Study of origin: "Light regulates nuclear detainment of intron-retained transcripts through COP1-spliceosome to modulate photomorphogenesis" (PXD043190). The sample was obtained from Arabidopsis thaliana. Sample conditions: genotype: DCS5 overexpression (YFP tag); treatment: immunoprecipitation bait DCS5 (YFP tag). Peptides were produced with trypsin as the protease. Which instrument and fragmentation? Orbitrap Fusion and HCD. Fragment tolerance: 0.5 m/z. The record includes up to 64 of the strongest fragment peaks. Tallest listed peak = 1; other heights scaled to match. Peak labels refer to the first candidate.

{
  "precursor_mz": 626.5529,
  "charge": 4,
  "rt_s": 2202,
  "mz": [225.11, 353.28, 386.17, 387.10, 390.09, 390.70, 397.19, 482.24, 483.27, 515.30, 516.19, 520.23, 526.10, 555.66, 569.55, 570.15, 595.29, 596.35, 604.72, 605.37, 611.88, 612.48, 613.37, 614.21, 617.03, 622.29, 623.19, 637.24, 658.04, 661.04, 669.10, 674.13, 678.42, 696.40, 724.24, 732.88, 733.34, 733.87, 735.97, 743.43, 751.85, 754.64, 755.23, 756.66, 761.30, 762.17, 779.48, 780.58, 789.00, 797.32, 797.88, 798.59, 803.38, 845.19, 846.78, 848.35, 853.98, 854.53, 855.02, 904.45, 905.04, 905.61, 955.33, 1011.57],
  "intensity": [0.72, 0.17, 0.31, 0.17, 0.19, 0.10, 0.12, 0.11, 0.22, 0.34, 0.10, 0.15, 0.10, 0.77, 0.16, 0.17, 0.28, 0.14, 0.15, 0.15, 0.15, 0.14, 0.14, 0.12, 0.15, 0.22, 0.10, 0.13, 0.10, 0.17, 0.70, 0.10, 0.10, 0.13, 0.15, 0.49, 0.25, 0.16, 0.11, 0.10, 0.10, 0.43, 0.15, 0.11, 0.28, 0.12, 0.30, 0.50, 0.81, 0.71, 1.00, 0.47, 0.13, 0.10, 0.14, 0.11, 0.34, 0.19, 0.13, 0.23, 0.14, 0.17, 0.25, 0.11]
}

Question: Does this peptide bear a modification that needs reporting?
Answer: None.

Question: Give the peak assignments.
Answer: 225.11 = b2 | 386.17 = y3 | 482.24 = b4 | 515.30 = y4 | 516.19 = y4 13C | 520.23 = b9++ | 595.29 = b5 | 596.35 = b5 13C | 611.88 = y10++ | 622.29 = parent-H2O++++ | 669.10 = y11++ | 696.40 = b6 | 732.88 = y12++ | 797.32 = b7 or y13++ | 853.98 = y14++ | 904.45 = y15++ | 1011.57 = y17++

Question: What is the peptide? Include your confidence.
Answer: SHQELTTIEQNIHGREDEPNR
Match confidence: confident

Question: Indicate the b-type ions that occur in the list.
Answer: b2, b4, b5, b6 and b9.

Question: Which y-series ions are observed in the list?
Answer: y3, y4, y10, y11, y12, y14, y15 and y17.

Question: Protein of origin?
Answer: Polypyrimidine tract-binding protein homolog 3 (At1g43190, Q6ICX4), residues 79 to 99 (other genes whose proteins hold it: 4).

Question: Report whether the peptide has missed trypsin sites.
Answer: 1 left uncut: after R15.